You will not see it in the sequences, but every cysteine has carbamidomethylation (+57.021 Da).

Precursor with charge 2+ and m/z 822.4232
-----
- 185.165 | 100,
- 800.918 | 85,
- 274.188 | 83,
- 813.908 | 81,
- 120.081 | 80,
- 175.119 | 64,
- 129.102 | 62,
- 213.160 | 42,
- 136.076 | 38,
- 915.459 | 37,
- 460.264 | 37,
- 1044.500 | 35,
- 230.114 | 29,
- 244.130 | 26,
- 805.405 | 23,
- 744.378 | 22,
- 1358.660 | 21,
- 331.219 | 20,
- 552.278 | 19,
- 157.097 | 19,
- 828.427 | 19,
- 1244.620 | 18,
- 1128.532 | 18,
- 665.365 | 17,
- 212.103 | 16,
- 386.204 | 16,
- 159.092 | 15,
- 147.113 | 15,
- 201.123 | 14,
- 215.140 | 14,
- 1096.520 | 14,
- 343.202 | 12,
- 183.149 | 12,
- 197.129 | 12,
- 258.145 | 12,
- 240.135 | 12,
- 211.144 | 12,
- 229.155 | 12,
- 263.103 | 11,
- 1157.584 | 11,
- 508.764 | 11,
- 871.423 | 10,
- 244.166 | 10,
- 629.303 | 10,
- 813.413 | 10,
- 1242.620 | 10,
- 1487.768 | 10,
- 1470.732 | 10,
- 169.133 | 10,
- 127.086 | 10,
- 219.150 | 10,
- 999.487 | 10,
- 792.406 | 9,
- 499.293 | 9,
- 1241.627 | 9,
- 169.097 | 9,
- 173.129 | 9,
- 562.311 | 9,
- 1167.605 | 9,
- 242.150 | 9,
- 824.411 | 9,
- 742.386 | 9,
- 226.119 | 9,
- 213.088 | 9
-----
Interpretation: [+43.0058]-ITQLEQELADERR (0.90)
Error: +2.7 ppm | Explained intensity: 33% | Bonds covered: 8 of 12 | Order not shown by the fragments: Q6-D10
Peak assignments: 813.91 p-NH3^2, 175.12 y1, 129.10 a1, 460.26 y3, 744.38 y12^2, 331.22 y2, 157.10 b1, 1128.53 y9-NH3, 386.20 b3, 258.15 b2, 240.14 b2-H2O, 508.76 y8^2, 871.42 y7-NH3, 629.30 y5-NH3, 813.41 p-H2O^2, 1242.62 y10-NH3 iso1, 1487.77 y12, 1470.73 y12-NH3, 999.49 y8-NH3, 499.29 b4, 1241.63 y10-NH3, 742.39 y6-NH3

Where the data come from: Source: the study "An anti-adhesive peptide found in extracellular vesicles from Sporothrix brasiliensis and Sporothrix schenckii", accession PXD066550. The sample was taken from Sporothrix sp. Digestion enzyme: trypsin. Instrument and fragmentation method: Orbitrap Exploris 480, HCD.